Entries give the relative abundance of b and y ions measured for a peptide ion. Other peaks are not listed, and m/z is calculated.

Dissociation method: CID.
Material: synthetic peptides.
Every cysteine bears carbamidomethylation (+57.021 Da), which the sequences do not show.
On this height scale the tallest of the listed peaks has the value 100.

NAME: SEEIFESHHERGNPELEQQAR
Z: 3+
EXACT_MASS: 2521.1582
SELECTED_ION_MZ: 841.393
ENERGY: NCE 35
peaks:
346.124 [12] b(3)+, 459.209 [5] b(4)+, 485.751 [4] y(8)++, 502.273 [9] y(4)+
548.738 [2] b(9)++, 606.277 [3] b(5)+, 631.316 [5] y(5)+, 649.334 [16] y(11)++
691.310 [4] b(11)++, 713.855 [25] y(12)++, 719.821 [3] b(12)++, 735.320 [6] b(6)+
744.400 [13] y(6)+, 776.842 [39] b(13)++, 782.385 [44] y(13)++, 822.352 [3] b(7)+
825.369 [10] b(14)++, 850.914 [16] y(14)++, 873.442 [3] y(7)+, 889.890 [10] b(15)++
894.430 [58] y(15)++, 946.432 [5] b(16)++, 959.411 [53] b(8)+, 970.495 [29] y(8)+
1010.953 [11] b(17)++, 1032.486 [100] y(17)++, 1074.983 [2] b(18)++, 1084.538 [2] y(9)+
1089.028 [25] y(18)++, 1096.469 [5] b(9)+, 1139.012 [3] b(19)++, 1141.560 [6] y(10)+
1153.549 [19] y(19)++, 1174.531 [5] b(20)++, 1225.512 [3] b(10)+, 1552.677 [2] b(13)+

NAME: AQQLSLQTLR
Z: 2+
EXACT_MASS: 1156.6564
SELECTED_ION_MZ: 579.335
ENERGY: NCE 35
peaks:
175.119 [5] y(1)+, 200.103 [23] b(2)+, 288.203 [10] y(2)+, 328.162 [26] b(3)+
389.251 [33] y(3)+, 441.246 [41] b(4)+, 479.788 [40] y(8)++, 517.309 [42] y(4)+
528.278 [16] b(5)+, 543.817 [6] y(9)++, 630.393 [31] y(5)+, 641.362 [18] b(6)+
717.425 [90] y(6)+, 769.420 [21] b(7)+, 830.509 [59] y(7)+, 870.468 [9] b(8)+
958.568 [100] y(8)+, 983.552 [13] b(9)+

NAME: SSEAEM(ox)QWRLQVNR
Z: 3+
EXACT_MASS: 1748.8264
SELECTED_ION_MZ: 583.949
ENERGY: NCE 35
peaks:
175.119 [4] y(1)+, 258.648 [2] y(4)++, 289.162 [3] y(2)+, 304.114 [4] b(3)+
315.190 [4] y(5)++, 375.151 [4] b(4)+, 388.230 [10] y(3)+, 393.241 [23] y(6)++
486.280 [24] y(7)++, 504.194 [3] b(5)+, 516.289 [6] y(4)+, 550.310 [16] y(8)++
561.238 [13] b(9)++, 617.780 [4] b(10)++, 623.827 [17] y(9)++, 629.373 [9] y(5)+
651.229 [2] b(6)+, 681.809 [8] b(11)++, 688.349 [55] y(10)++, 723.867 [100] y(11)++
731.343 [3] b(12)++, 779.288 [13] b(7)+, 788.365 [82] b(13)++, 831.904 [4] y(13)++
965.367 [5] b(8)+

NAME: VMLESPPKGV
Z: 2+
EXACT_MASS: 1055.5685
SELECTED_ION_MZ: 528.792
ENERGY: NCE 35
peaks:
175.108 [3] y(2)+, 231.116 [45] b(2)+, 292.674 [2] y(6)++, 303.203 [3] y(3)+
344.200 [27] b(3)+, 357.195 [1] y(7)++, 400.255 [8] y(4)+, 413.737 [40] y(8)++
441.741 [4] b(8)++, 470.252 [52] b(9)++, 473.243 [38] b(4)+, 479.257 [96] y(9)++
497.308 [95] y(5)+, 560.275 [20] b(5)+, 584.340 [99] y(6)+, 657.328 [7] b(6)+
713.383 [50] y(7)+, 754.380 [3] b(7)+, 826.467 [100] y(8)+, 882.475 [8] b(8)+
939.497 [8] b(9)+, 957.507 [4] y(9)+

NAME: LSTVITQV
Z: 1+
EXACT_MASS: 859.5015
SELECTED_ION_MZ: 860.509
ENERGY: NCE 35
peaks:
246.145 [1] y(2)+, 347.193 [16] y(3)+, 401.239 [21] b(4)+, 460.277 [21] y(4)+
514.324 [48] b(5)+, 559.345 [6] y(5)+, 615.371 [28] b(6)+, 660.393 [8] y(6)+
743.430 [100] b(7)+

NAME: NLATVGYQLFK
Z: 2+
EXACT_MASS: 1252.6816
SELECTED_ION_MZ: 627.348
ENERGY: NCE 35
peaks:
228.134 [31] b(2)+, 294.181 [14] y(2)+, 299.171 [23] b(3)+, 400.219 [22] b(4)+
407.265 [10] y(3)+, 499.287 [15] b(5)+, 513.785 [3] y(9)++, 535.324 [11] y(4)+
556.309 [6] b(6)+, 570.327 [3] y(10)++, 698.387 [20] y(5)+, 719.372 [5] b(7)+
755.409 [100] y(6)+, 847.431 [7] b(8)+, 854.477 [44] y(7)+, 955.525 [76] y(8)+
960.515 [17] b(9)+, 1026.562 [82] y(9)+, 1107.583 [14] b(10)+

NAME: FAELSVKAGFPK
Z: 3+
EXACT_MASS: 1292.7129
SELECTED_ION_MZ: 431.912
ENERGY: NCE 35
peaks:
219.113 [17] b(2)+, 244.166 [2] y(2)+, 324.197 [2] y(6)++, 348.155 [3] b(3)+
373.732 [4] y(7)++, 417.248 [8] y(8)++, 448.255 [1] y(4)+, 461.239 [1] b(4)+
473.790 [19] y(9)++, 519.293 [5] y(5)+, 538.311 [100] y(10)++, 574.311 [91] b(11)++
647.388 [2] y(6)+, 833.488 [1] y(8)+

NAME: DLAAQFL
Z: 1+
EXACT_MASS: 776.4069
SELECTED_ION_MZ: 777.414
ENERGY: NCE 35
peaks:
229.118 [2] b(2)+, 300.155 [10] b(3)+, 371.193 [13] b(4)+, 407.229 [9] y(3)+
478.266 [6] y(4)+, 499.251 [33] b(5)+, 549.303 [5] y(5)+, 646.320 [100] b(6)+